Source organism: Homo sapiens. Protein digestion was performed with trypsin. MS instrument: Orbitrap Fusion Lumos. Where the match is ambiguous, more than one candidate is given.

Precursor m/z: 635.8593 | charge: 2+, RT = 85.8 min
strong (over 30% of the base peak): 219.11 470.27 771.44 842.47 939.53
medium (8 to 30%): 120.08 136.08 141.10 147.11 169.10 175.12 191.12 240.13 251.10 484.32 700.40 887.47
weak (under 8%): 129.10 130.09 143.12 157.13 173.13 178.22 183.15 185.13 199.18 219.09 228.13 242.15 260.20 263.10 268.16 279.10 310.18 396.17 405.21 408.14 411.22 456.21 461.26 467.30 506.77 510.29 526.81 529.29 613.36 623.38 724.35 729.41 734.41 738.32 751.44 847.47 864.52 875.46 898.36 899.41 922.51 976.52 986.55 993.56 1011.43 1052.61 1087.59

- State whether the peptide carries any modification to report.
  No modifications to list.

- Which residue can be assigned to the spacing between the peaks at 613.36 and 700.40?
  Difference 87.04, in line with serine (S) (residue mass 87.03).

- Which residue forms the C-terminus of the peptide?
  R (arginine).

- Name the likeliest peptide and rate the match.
  FALPAASEPVIR, probability 0.99

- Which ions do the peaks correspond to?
  y9 at 939.53 | y9^2+ at 470.27 | b2 at 219.11 | y7 at 771.44 | y8 at 842.47 | y6 at 700.40 | imm F at 120.08 | y4 at 484.32 | a2 at 191.12 | internal PA at 169.10 | internal PA-CO at 141.10 | internal PAA at 240.13 | y1 at 175.12 | y5 at 613.36 | y10^2+ at 526.81 | internal AL at 185.13 | internal PAASE at 456.21 | internal AL-CO at 157.13 | y9-H2O^2+ at 461.26 | y10 at 1052.61 | y4-NH3 at 467.30 | y9-NH3 at 922.51